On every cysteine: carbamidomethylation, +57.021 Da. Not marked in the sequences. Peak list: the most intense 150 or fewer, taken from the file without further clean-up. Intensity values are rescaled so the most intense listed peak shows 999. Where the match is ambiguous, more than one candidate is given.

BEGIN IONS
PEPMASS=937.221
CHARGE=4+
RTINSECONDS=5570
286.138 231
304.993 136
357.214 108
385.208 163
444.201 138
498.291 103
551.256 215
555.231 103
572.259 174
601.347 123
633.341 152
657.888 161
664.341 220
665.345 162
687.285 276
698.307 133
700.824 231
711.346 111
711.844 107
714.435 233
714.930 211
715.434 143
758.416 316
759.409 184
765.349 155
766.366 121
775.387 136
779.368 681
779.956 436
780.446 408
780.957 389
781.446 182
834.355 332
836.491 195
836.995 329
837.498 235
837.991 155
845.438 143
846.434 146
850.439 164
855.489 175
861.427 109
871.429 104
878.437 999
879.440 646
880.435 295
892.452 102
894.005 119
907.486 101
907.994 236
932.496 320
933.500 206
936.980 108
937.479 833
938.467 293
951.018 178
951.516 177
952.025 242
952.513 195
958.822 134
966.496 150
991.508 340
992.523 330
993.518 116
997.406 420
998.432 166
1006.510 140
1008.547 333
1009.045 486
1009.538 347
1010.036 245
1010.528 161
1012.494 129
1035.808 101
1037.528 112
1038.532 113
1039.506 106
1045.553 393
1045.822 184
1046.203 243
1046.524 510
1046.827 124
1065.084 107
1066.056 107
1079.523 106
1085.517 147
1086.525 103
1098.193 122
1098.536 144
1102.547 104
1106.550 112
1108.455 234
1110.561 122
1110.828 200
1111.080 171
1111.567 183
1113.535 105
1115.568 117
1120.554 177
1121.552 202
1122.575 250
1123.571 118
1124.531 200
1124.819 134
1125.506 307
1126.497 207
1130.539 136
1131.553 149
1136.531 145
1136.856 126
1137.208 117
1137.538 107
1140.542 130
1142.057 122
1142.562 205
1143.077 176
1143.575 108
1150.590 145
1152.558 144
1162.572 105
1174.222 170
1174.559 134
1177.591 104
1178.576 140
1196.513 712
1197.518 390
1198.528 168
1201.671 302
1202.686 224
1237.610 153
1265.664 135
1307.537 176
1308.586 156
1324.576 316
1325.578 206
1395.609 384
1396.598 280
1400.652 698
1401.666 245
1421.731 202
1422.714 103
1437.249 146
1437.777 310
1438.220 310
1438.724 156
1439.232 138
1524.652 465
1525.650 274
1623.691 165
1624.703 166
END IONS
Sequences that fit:
1) LLLDGVTTAQNSHLIALQSFVEAQAQYFDQCHK 90%
Chemical formula: C166H257N45O52S
Matched intensity: 14%
Measured neutral mass: 3744.855 Da
Residues the ladder does not order: L1-V21, A25-Y27, C31-K33
Ion assignments: 444.201 [y3]; 555.231 [y4-NH3]; 572.259 [y4]; 687.285 [y5]; 698.307 [y11(2+)]; 834.355 [y6]; 1108.455 [y8-NH3]; 1196.513 [y9]; 1197.518 [y9 iso1]; 1198.528 [y9 iso2]; 1307.537 [y10-NH3]; 1324.576 [y10]; 1325.578 [y10 iso1]; 1395.609 [y11]; 1524.652 [y12]; 1525.650 [y12 iso1]

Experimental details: The digest was prepared with trypsin. Note that the data were acquired on Q Exactive HF-X with HCD fragmentation.